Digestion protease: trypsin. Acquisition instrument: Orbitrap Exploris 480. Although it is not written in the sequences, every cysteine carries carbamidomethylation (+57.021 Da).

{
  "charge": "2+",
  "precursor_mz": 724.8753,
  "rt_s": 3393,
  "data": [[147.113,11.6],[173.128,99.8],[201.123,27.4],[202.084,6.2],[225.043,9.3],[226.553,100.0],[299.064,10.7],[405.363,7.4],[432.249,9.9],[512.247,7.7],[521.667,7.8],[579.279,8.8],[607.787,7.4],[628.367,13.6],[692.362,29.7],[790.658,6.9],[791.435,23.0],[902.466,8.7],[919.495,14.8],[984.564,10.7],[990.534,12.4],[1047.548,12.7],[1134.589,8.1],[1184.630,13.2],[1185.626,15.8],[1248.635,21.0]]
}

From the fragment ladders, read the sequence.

Precursor m/z 724.8753 at 2+ works out to 1447.736 Da neutral mass.

The y ions, taken from the C-terminus, build up from water plus a proton (19.018):
y1 147.113: +128.095 = K
y? 432.249: +285.136 = tentatively E + R, or V + W, order unknown
y? 579.279: +147.030 = M(+15.99)
y? 692.362: +113.083 = L/I
y? 791.435: +99.073 = V
y? 919.495: +128.060 = Q
y? 990.534: +71.039 = A
y? 1047.548: +57.014 = G
y? 1134.589: +87.041 = S
y? 1248.635: +114.046 = maybe N, or G + G
MH+ minus the last y ion: 200.11 = tentatively L/I + S, or T + V, order unknown

Reading, N- to C-terminus: <200.11><114.046>SGAQVLM(ox)<285.136>K (unresolved stretches are given as masses). Each L may be isoleucine.

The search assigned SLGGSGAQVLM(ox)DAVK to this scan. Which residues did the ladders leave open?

200.11 = SL (calculated 200.116)
114.046 = GG (calculated 114.043)
285.136 = DAV (calculated 285.132)
Peptide mass: 1447.734 Da (calculated).

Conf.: almost certain
Labelled peaks: y1 (147.11); y4 (432.25); y5 (579.28); y6 (692.36); y7 (791.44); y8 (919.50); y9 (990.53); y10 (1047.55); y11 (1134.59); y13 (1248.64); b2 (201.12); y6-CH4SO (628.37); y8-NH3 (902.47); y13-CH4SO (1184.63); b7-H2O (512.25); a2 (173.13); int. GGS (202.08); y13-CH4SO isotope (1185.63)